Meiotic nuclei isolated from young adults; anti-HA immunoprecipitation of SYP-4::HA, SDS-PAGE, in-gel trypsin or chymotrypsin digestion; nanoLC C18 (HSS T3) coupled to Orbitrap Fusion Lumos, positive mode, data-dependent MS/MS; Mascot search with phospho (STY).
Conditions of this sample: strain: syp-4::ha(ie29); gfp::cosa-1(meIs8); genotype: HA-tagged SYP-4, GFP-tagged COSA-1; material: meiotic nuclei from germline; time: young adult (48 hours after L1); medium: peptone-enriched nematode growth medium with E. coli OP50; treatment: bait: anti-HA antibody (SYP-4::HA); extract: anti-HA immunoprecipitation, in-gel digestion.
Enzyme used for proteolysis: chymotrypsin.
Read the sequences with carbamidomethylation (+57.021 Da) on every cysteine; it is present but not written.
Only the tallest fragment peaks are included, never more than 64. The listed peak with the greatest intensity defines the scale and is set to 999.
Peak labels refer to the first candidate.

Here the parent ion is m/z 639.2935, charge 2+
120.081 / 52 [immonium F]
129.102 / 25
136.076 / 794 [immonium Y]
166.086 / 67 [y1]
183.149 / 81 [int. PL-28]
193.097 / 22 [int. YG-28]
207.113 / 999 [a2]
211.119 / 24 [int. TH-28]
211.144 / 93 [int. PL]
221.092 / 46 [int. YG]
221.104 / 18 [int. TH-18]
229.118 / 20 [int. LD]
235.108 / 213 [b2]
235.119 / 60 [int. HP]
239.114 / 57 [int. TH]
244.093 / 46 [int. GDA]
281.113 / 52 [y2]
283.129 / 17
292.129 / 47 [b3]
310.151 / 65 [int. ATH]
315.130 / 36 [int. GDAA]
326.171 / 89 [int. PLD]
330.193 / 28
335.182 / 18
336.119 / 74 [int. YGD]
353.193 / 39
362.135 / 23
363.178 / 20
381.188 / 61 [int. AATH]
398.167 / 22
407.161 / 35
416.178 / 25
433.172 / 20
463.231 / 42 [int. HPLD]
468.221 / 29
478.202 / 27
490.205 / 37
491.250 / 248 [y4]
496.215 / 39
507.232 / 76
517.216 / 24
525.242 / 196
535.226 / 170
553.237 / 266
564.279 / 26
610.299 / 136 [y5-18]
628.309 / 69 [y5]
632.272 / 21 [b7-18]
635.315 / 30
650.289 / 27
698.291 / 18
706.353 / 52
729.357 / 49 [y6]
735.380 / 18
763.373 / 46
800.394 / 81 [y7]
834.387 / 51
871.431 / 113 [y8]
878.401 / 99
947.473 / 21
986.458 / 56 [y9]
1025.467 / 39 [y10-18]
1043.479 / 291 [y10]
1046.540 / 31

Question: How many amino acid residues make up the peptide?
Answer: 12 amino acid residues.

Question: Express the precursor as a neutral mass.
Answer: From (m/z − 1.00728) × 2 we get 1276.572 Da.

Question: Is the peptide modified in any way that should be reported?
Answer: No, nothing to report.

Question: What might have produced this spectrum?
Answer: AYGDAATHPLDF
Certainty: firm

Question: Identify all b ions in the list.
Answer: b2 and b3.

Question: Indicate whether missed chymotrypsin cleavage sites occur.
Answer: Count: 2. Location: after Y2 and L10.

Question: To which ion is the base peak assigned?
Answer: Peak m/z 207.113 -> a2: the first 2 residues (AY), charge 1+, minus CO.

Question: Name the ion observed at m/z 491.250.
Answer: The peak at m/z 491.250 comes from y4, that is, the last 4 residues (PLDF), charge 1+.